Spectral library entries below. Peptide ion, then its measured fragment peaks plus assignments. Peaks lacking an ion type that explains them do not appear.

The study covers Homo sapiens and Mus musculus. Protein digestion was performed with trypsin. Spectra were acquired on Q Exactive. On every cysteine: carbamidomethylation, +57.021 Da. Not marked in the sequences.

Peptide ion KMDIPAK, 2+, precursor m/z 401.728
```
70.066[21%] immonium P
84.081[100%] immonium K-17
86.097[51%] immonium L/I
101.107[4%] a1
104.053[2%] immonium M
129.102[59%] y1-18
130.086[16%] y1-17
147.112[25%] y1
169.097[4%] internal-PA
200.139[2%] y2-18
218.150[6%] y2
247.074[2%] internal-MD
297.192[3%] y3-18
315.202[37%] y3
358.141[4%] b3-17
360.157[2%] internal-MDI
375.169[3%] b3
393.214[23%] p-17^2
428.286[9%] y4
471.228[4%] b4-17
488.253[7%] b4
543.317[8%] y5
628.347[1%] a6
656.345[2%] b6
674.354[10%] y6
```
Chance of being right: 0.99

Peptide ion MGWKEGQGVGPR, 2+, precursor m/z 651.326
```
102.056[9%] immonium E
104.053[12%] immonium M
159.092[89%] immonium W
175.119[23%] y1
329.192[18%] y3
342.177[14%] internal-GQGV
375.148[16%] b3
464.254[40%] y9^2
485.283[11%] y5
557.290[32%] y10^2
585.805[23%] y11^2
613.336[9%] y6
632.286[12%] b5
642.319[14%] p-18^2
642.814[15%] p-17^2
670.361[67%] y7
782.385[20%] y8-17
799.406[100%] y8
927.501[35%] y9
```
Chance of being right: 0.99